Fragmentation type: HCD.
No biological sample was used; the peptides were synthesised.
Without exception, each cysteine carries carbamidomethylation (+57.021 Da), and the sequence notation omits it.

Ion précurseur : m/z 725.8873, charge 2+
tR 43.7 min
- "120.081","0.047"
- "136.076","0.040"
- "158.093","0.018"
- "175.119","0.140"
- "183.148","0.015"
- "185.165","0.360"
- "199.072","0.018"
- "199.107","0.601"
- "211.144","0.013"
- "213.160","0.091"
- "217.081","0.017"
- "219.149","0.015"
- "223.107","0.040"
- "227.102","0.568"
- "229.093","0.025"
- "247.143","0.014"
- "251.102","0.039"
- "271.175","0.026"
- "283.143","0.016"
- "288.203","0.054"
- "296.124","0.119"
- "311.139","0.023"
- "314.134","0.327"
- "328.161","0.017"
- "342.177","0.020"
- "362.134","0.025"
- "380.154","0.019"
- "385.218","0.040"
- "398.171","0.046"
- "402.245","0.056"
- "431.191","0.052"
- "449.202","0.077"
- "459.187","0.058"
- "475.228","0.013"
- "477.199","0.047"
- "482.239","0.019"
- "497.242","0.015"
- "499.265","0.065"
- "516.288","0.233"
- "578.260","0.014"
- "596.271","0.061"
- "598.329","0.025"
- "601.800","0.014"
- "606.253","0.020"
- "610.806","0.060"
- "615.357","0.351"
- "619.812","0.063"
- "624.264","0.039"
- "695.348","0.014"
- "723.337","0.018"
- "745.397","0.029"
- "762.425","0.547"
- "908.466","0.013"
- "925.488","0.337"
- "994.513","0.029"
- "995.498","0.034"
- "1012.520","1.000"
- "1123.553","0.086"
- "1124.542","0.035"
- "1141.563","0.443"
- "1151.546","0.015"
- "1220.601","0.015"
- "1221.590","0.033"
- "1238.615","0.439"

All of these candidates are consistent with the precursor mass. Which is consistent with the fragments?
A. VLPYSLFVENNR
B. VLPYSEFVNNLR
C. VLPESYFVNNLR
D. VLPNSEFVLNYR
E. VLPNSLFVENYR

Selected: C, VLPESYFVNNLR. In terms of matched b and y ions, the counts are 5 for A, 10 for B, 12 for C, 5 for D and 5 for E.

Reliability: near certain
Peak annotations: 175.119 y1 +R, 288.203 y2 +L, 402.245 y3 +N, 516.288 y4 +N, 615.357 y5 +V, 762.425 y6 +F, 925.488 y7 +Y, 1012.520 y8 +S, 1141.563 y9 +E, 1238.615 y10 +P, 619.812 y10²⁺, 213.160 b2 +VL, 158.093 y1-NH3, 271.175 y2-NH3, 385.218 y3-NH3, 499.265 y4-NH3, 598.329 y5-NH3, 745.397 y6-NH3, 908.466 y7-NH3, 994.513 y8-H2O, 995.498 y8-NH3, 1123.553 y9-H2O, 1124.542 y9-NH3, 1220.601 y10-H2O, 1221.590 y10-NH3, 610.806 y10-H2O²⁺, 185.165 a2, 183.148 int. LP-CO, 199.072 int. ES-H2O, 199.107 int. PE-CO, 211.144 int. LP, 217.081 int. ES, 219.149 int. FV-CO, 223.107 int. SY-CO, 227.102 int. PE, 229.093 int. NN, 247.143 int. FV, 251.102 int. SY, 283.143 int. YF-CO, 296.124 int. PES-H2O, 311.139 int. YF, 314.134 int. PES, 328.161 int. VNN, 342.177 int. NNL, 398.171 int. SYF, 475.228 int. FVNN, 477.199 int. PESY, 497.242 int. SYFV, 624.264 int. PESYF, 723.337 int. PESYFV, 120.081 Imm-F, 136.076 Imm-Y